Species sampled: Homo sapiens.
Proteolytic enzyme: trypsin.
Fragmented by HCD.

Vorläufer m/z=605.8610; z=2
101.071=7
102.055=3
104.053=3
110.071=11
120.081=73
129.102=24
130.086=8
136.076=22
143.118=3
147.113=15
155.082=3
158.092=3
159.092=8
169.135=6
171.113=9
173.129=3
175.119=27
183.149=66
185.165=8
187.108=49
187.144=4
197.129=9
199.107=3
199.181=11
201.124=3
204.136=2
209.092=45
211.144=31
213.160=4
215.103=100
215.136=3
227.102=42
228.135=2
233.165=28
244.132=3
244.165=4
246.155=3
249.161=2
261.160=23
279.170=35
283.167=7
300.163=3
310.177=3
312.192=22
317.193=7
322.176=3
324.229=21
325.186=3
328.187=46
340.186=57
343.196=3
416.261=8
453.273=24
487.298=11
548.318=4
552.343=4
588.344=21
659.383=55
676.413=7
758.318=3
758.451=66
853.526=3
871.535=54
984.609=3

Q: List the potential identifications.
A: [Acetyl]-SPILVATAVAAR
Chance of being right: 99%

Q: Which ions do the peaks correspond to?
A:
a(1): 102.055
int. VA-CO: 143.118
y(1)-NH3: 158.092
int. VA: 171.113
y(1): 175.119
int. PI-CO: 183.149
int. LV-CO: 185.165
a(2): 199.107
b(2)-H2O: 209.092
int. PI: 211.144
int. LV: 213.160
b(2): 227.102
y(2): 246.155
y(3)-NH3: 300.163
a(3): 312.192
y(3): 317.193
b(3)-H2O: 322.176
int. PIL: 324.229
b(3): 340.186
int. VATA: 343.196
y(4): 416.261
b(4): 453.273
y(5): 487.298
b(5): 552.343
y(6): 588.344
y(7): 659.383
y(8): 758.451
y(9)-H2O: 853.526
y(9): 871.535

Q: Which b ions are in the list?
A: b2, b3, b4 and b5.

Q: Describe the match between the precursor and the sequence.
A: The calculated m/z equals 605.8613; accordingly, the error equals -0.6 ppm.

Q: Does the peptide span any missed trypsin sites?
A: None were missed.

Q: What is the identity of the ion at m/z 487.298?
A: mz=487.298; ion=y(5); description=the last 5 residues (AVAAR), charge 1+